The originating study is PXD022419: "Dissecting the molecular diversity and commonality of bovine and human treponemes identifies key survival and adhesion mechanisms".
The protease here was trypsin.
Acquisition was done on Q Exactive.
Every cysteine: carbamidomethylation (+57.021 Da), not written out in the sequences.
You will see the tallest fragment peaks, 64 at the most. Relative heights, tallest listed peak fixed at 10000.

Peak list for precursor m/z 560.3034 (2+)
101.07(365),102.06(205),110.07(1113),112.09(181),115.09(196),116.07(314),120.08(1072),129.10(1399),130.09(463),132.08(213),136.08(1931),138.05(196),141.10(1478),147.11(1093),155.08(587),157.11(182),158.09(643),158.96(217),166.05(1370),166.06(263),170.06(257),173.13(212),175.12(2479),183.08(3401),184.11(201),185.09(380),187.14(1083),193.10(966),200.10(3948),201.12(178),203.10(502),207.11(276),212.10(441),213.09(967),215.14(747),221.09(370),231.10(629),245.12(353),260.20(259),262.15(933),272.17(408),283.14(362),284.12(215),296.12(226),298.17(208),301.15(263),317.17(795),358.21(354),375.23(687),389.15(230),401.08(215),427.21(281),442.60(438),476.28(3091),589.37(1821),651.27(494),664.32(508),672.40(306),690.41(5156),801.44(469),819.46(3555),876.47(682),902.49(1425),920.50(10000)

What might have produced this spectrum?
AQTETLTLSR
Reliability: 99%
Alternatives: none

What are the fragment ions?
920.50 -> y8, 690.41 -> y6, 200.10 -> b2, 819.46 -> y7, 183.08 -> b2-17, 476.28 -> y4, 175.12 -> y1, 589.37 -> y5, 902.49 -> y8-18, 187.14 -> int(TL-28), 213.09 -> int(TE-18), 262.15 -> y2, 215.14 -> int(TL), 375.23 -> y3, 158.09 -> y1-17, 231.10 -> int(TE), 203.10 -> int(TE-28), 801.44 -> y7-18, 101.07 -> Q immonium, 283.14 -> b3-18, 358.21 -> y3-17, 245.12 -> y2-17, 672.40 -> y6-18, 301.15 -> b3, 284.12 -> b3-17, 173.13 -> int(LS-28), 102.06 -> E immonium, 157.11 -> y1-18, 112.09 -> R-17 immonium, 201.12 -> int(LS)

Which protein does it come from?
V-type ATP synthase subunit I (HMPREF9195_00226, A0AA87TFG3, Treponema medium), residues 70 to 79.

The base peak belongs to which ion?
What appears at m/z 920.50 is y8, namely the last 8 residues (TETLTLSR), charge 1+.